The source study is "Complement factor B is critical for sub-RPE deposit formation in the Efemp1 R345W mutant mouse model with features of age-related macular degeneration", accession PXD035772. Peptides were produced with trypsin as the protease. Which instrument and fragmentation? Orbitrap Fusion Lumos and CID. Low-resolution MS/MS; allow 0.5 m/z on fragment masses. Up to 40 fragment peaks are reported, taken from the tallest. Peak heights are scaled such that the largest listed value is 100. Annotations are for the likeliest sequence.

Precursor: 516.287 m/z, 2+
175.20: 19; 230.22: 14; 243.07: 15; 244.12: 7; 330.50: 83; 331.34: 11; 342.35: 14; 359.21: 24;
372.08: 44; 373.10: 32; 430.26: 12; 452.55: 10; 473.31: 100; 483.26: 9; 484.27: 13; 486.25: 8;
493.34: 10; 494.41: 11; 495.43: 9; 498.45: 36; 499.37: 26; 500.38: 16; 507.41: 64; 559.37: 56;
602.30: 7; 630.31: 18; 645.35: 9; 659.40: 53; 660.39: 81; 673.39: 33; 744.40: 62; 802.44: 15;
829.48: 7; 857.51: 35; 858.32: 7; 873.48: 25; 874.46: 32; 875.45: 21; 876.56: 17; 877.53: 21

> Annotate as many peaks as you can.
175.20  y1 +R
473.31  y4 +ANL
673.39  y6 +AE
359.21  b1 +(tmt)-E
430.26  b2 +A
559.37  b3 +E
630.31  b4 +A
744.40  b5 +N
857.51  b6 +L
829.48  a6
507.41  p-H2O 2+
858.32  b6 M+1

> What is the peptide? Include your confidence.
(tmt)-EAEANLR (near certain, 99%)